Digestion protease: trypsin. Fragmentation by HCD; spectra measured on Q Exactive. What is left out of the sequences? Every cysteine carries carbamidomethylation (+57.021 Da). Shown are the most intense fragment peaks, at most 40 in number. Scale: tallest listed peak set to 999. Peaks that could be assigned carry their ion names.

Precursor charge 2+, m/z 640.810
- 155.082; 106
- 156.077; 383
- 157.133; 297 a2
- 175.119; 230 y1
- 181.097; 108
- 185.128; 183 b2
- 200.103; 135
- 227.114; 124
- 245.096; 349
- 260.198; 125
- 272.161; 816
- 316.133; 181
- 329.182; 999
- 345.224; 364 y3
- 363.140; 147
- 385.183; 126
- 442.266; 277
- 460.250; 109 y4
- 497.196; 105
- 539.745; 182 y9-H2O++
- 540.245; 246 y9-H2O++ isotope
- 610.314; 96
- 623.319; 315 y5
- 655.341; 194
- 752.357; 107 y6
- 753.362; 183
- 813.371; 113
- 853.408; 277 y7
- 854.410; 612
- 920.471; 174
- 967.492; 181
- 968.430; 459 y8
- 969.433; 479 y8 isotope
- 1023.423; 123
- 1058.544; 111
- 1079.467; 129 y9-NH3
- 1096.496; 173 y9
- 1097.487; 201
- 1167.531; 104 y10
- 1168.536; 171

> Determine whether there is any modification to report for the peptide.
The answer is yes: deamidation on N8.

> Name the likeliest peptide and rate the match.
IAQDTEYN[+0.9840]GIR
Confidence in the match: confident

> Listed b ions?
b2.